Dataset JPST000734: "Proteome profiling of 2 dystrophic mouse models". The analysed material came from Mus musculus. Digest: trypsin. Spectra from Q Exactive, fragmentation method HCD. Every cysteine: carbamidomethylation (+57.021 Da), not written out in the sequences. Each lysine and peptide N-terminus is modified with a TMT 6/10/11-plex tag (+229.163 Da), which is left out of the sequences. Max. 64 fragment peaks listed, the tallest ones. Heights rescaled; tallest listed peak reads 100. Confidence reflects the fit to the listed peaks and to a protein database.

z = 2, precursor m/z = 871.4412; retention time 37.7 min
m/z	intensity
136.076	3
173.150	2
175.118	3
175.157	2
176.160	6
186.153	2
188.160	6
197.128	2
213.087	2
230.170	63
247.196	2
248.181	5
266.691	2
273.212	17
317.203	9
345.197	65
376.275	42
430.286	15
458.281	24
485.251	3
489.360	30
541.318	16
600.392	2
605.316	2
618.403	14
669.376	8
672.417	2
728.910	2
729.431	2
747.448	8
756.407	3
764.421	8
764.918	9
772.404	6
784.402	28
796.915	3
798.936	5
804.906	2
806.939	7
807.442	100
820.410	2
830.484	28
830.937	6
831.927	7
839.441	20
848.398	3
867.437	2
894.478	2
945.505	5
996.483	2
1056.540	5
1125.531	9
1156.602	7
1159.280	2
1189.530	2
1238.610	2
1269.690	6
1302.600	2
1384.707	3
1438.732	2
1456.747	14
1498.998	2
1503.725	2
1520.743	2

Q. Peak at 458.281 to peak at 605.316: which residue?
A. The difference is 147.035, which corresponds to methionine (M) with oxidation, residue mass 147.035.

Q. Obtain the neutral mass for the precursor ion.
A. First m/z − 1.00728, then × 2: 1740.868 Da.

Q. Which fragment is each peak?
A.
b_1	345.197
tag ion	230.170
y_1	376.275
y_2	489.360
b_5-64	784.402
y_5-64	830.484
b_2	458.281
parent-64^2	839.441
b_3-64	541.318
a_2	430.286
y_3	618.403
a_1	317.203
y_4	747.448
b_4-64	669.376
y_6-64	945.505
b_5	848.398
a_5	820.410
b_3	605.316
b_8-64	1189.530
y_4-18	729.431
y_5	894.478
y_3-18	600.392
b_9-64	1302.600

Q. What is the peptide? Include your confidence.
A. DLM[Oxidation]QDM[Oxidation]EELK (high)

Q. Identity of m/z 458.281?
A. The identity of the m/z 458.281 peak is b_2: the first 2 residues (DL), charge 1+.